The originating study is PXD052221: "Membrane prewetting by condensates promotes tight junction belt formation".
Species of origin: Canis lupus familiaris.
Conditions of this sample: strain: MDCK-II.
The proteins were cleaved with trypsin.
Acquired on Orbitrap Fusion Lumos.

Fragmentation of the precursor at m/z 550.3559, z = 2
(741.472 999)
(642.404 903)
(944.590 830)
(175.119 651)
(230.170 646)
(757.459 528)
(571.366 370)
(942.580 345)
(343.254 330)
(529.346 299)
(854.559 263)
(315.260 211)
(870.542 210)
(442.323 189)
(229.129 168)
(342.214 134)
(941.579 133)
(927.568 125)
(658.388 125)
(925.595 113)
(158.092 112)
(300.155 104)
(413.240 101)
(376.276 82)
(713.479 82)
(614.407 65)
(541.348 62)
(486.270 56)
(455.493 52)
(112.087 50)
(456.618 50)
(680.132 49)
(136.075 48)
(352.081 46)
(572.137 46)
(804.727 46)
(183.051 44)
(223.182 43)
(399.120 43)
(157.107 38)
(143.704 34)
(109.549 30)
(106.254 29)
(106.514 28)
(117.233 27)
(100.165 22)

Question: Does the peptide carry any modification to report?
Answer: Modified: yes (a TMT 6/10/11-plex tag on the N-terminus).

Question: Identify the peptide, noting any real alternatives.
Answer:
  (+229.16)-LVEAVLAR, probability 99%

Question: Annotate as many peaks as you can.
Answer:
R-NH3 immonium	112.087
y1-H2O	157.107
y1-NH3	158.092
y1	175.119
y2-NH3	229.129
tag ion	230.170
VEA internal	300.155
a1	315.260
y3-NH3	342.214
b1	343.254
EAVL internal	413.240
b2	442.323
y5	529.346
p-H2O++	541.348
b3	571.366
a4	614.407
b4	642.404
y6	658.388
a5	713.479
b5	741.472
y7	757.459
b6	854.559
b7	925.595

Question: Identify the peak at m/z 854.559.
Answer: m/z 854.559 is identified as b6, representing the first 6 residues (LVEAVL), charge 1+.

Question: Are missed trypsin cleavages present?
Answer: None present.

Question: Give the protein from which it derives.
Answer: Histone deacetylase 6 (HDAC6, A0A8C0MR26), residues 657 to 664.

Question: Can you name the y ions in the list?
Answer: y1, y5, y6 and y7.